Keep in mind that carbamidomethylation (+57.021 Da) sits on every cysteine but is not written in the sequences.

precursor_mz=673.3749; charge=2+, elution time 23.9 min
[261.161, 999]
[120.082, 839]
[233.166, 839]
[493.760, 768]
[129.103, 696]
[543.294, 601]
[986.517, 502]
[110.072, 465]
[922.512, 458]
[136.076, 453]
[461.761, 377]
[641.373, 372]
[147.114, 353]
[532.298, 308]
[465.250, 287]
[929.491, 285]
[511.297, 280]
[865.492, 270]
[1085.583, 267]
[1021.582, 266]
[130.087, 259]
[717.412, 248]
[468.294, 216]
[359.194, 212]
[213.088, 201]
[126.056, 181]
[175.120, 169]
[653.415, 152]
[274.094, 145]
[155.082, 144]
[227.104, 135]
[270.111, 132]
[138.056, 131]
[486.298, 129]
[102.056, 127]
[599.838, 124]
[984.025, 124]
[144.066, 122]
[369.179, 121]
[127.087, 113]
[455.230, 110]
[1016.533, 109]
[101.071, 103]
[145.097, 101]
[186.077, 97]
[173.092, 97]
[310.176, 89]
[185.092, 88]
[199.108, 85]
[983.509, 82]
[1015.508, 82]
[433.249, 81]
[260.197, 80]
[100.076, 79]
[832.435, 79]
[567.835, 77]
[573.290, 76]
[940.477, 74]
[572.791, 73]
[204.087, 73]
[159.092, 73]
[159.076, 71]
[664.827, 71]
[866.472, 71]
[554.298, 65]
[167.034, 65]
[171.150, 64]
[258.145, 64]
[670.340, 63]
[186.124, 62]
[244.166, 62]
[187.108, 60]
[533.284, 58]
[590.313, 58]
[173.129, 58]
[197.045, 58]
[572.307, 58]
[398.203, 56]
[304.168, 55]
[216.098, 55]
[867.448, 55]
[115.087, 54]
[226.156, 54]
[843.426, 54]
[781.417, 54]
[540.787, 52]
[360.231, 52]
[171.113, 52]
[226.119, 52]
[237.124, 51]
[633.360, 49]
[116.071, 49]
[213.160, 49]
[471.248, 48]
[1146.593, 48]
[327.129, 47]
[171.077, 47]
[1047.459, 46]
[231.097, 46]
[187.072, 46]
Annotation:
175.120  y1 +R
532.298  y4 +PIM[+15.9949]
717.412  y6 +GK
832.435  y7 +D
929.491  y8 +P
465.250  y8^2
986.517  y9 +G
493.760  y9^2
1085.583  y10 +V
543.294  y10^2
599.838  y11^2 +L
261.161  b2 +FL
360.231  b3 +V
468.294  y4-64
653.415  y6-64
865.492  y8-64
433.249  y8-64^2
922.512  y9-64
461.761  y9-64^2
1021.582  y10-64
511.297  y10-64^2
567.835  y11-64^2
233.166  a2
641.373  parent-64^2
270.111  internal GPD
327.129  internal GPDG
369.179  internal VGPD
398.203  internal PDGK
120.082  F immonium
Rank 1: FLVGPDGKPIM[+15.9949]R, probability 99%
Mods: oxidation on M11
Formula: C61H100N16O16S
Monoisotopic mass: 1344.7224 Da
Precursor mass error: +9.5 ppm
Share of listed intensity explained: 55%
Protein: Glutathione peroxidase (GPX3, A0A9L0SW24)
Position in protein: 193-204
Taxon: Equus caballus
Order taken from the database: G7-K8, P9-M11

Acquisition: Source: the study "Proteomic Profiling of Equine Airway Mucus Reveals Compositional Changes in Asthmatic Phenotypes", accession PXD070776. The analysed material came from Equus caballus. Recorded for this sample: material: airway mucus from bronchoalveolar lavage fluid; extract: Alcian Blue precipitated mucus pellet, FASP tryptic digest. Peptides were generated by digestion with trypsin. The instrument in this experiment was Q Exactive HF; ions were fragmented by HCD.